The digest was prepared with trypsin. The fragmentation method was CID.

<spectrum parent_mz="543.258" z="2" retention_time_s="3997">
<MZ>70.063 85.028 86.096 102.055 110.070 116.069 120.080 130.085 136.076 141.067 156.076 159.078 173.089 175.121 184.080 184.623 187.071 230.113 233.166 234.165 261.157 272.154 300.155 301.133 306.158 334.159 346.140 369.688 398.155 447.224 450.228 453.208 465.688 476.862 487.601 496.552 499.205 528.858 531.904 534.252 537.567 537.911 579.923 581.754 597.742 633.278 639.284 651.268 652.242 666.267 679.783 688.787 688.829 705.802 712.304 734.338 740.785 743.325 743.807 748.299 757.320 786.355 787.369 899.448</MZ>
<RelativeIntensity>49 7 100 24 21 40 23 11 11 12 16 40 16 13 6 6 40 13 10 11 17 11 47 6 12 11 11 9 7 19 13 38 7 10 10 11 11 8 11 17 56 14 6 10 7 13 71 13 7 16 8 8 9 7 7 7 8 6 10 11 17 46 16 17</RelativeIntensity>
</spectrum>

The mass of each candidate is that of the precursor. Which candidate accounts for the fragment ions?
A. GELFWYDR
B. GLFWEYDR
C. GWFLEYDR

Best fit: A

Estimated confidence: 0.98
Annotated peaks: imm L/I (86.096) | imm E (102.055) | imm F (120.080) | imm Y (136.076) | a2 (159.078) | y1 (175.121) | b2 (187.071) | b3 (300.155) | b4 (447.224) | y6++ (450.228) | y3 (453.208) | p-H2O++ (534.252) | y4 (639.284) | y5 (786.355) | y6 (899.448)